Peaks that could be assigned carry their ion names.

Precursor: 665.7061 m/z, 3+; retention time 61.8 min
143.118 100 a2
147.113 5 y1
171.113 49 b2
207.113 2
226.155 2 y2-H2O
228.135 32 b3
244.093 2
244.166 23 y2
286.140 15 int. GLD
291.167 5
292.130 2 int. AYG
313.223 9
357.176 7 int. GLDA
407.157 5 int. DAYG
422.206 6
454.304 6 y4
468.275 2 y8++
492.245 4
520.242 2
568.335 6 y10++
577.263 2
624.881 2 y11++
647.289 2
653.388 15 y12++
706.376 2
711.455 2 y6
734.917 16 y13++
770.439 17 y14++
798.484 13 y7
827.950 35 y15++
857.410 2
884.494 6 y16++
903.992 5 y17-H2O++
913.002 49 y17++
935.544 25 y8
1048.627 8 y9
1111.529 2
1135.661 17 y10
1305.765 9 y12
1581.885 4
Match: AVGLDAYGLSIHSTRPIPK
Assignment confidence: 99%
Other candidates: none
Modified residues: none
Precursor mass error: +0.8 ppm
Matched intensity: 91%
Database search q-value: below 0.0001
Taxon: Paracoccus denitrificans
Order taken from the database: A1-V2, T14-R15, P16-I17

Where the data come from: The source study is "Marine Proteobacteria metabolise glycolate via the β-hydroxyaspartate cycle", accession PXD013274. organism=Paracoccus denitrificans PD1222. Experimental condition: strain: PD1222; material: cells; time: mid-exponential phase; extract: SDS lysate, tryptic peptides (SP3). Proteins were digested with trypsin. The instrument in this experiment was Q Exactive.